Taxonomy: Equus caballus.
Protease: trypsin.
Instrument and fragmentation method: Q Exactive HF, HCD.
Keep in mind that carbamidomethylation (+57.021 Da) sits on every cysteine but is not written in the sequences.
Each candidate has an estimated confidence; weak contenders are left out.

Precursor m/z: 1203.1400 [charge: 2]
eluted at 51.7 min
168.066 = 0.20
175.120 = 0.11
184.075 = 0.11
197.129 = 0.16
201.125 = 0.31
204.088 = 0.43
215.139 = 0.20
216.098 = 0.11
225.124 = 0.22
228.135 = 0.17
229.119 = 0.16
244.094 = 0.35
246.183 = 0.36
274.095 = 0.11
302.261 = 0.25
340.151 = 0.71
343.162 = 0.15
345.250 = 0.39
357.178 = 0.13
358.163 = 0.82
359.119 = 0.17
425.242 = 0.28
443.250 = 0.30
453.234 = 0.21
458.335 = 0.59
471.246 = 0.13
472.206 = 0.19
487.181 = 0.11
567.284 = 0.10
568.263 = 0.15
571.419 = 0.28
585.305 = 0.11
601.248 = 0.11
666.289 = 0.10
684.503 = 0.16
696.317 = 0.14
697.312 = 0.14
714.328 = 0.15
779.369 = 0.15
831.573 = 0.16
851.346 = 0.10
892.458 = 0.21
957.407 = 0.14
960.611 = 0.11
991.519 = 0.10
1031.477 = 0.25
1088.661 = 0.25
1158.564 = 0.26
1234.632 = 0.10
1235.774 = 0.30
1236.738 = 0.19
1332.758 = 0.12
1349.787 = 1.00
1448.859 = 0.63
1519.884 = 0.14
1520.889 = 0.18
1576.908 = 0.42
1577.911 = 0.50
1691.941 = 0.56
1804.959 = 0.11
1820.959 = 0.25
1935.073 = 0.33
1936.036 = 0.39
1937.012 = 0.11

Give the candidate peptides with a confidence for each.
ELDINEDGAVNFQEFLILVVK
Match confidence: high

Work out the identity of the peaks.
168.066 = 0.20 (?)
175.120 = 0.11 (?)
184.075 = 0.11 (?)
197.129 = 0.16 (?)
201.125 = 0.31 (internal LD-28)
204.088 = 0.43 (?)
215.139 = 0.20 (a2)
216.098 = 0.11 (internal NE-28)
225.124 = 0.22 (b2-18)
228.135 = 0.17 (internal IN)
229.119 = 0.16 (internal LD)
244.094 = 0.35 (internal NE)
246.183 = 0.36 (y2)
274.095 = 0.11 (?)
302.261 = 0.25 (?)
340.151 = 0.71 (b3-18)
343.162 = 0.15 (internal DIN)
345.250 = 0.39 (y3)
357.178 = 0.13 (internal INE)
358.163 = 0.82 (b3)
359.119 = 0.17 (internal NED)
425.242 = 0.28 (?)
443.250 = 0.30 (a4)
453.234 = 0.21 (b4-18)
458.335 = 0.59 (y4)
471.246 = 0.13 (b4)
472.206 = 0.19 (internal DINE)
487.181 = 0.11 (?)
567.284 = 0.10 (b5-18)
568.263 = 0.15 (b5-17)
571.419 = 0.28 (y5)
585.305 = 0.11 (?)
601.248 = 0.11 (?)
666.289 = 0.10 (?)
684.503 = 0.16 (y6)
696.317 = 0.14 (b6-18)
697.312 = 0.14 (b6-17)
714.328 = 0.15 (b6)
779.369 = 0.15 (?)
831.573 = 0.16 (y7)
851.346 = 0.10 (?)
892.458 = 0.21 (?)
957.407 = 0.14 (b9)
960.611 = 0.11 (y8)
991.519 = 0.10 (?)
1031.477 = 0.25 (?)
1088.661 = 0.25 (y9)
1158.564 = 0.26 (?)
1234.632 = 0.10 (?)
1235.774 = 0.30 (?)
1236.738 = 0.19 (?)
1332.758 = 0.12 (y11-17)
1349.787 = 1.00 (y11)
1448.859 = 0.63 (y12)
1519.884 = 0.14 (y13)
1520.889 = 0.18 (y13 M+1)
1576.908 = 0.42 (y14)
1577.911 = 0.50 (y14 M+1)
1691.941 = 0.56 (y15)
1804.959 = 0.11 (?)
1820.959 = 0.25 (y16)
1935.073 = 0.33 (?)
1936.036 = 0.39 (?)
1937.012 = 0.11 (?)

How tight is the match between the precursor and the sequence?
That is an error of +5.3 ppm, since the calculated m/z is 1203.1336.

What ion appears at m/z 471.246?
m/z 471.246 = b4; the first 4 residues (ELDI), charge 1+.